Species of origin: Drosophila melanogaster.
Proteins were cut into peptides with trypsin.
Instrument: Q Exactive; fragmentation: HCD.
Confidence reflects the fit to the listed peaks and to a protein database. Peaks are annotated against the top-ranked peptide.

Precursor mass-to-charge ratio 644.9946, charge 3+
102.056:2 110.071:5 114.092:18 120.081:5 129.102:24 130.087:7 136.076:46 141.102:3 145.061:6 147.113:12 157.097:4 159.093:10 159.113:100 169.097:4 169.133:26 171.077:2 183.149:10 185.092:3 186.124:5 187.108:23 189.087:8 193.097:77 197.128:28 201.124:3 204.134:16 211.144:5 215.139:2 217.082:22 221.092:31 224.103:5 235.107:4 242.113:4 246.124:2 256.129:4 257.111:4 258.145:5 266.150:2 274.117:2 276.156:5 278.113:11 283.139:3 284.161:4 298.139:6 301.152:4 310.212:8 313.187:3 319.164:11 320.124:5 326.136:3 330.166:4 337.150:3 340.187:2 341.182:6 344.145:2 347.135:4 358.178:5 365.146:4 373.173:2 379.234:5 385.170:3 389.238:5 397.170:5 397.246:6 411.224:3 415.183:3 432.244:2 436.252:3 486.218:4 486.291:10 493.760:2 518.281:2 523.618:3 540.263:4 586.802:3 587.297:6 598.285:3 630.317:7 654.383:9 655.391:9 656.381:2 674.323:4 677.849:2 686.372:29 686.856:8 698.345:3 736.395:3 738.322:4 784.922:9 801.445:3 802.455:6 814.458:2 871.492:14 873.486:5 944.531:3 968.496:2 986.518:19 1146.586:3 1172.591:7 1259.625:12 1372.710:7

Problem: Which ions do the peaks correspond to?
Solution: 147.113: y1 +K | 276.156: y2 +E | 389.238: y3 +L | 518.281: y4 +E | 686.372: y6 +PA | 814.458: y7 +K | 871.492: y8 +G | 436.252: y8++ | 986.518: y9 +N[Deamidated] | 493.760: y9++ | 1172.591: y10 +W | 586.802: y10++ | 1259.625: y11 +S | 630.317: y11++ | 1372.710: y12 +L | 686.856: y12++ | 736.395: y13++ +V | 784.922: y14++ +P | 221.092: b2 +GY | 278.113: b3 +G | 365.146: b4 +S | 129.102: y1-H2O | 130.087: y1-NH3 | 258.145: y2-H2O | 968.496: y9-H2O | 677.849: y12-H2O++ | 347.135: b4-H2O | 193.097: a2 | 337.150: a4 | 224.103: int(GSP-H2O) | 242.113: int(GSP) | 266.150: int(SPV-H2O) | 284.161: int(SPV) | 298.139: int(PAE) | 301.152: int(N[Deamidated]GK) | 310.212: int(PVL) | 341.182: int(GSPV) | 397.246: int(SPVL) | 411.224: int(PAEL) | 540.263: int(PAELE) | 698.345: int(PVLSWN[Deamidated]) | 102.056: Imm-E | 136.076: Imm-Y | 159.093: Imm-W

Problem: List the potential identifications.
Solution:
1. GYGSPVLSWN[Deamidated]GKPAELEK (confidence 99%)

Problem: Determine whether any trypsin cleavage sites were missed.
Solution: No, none.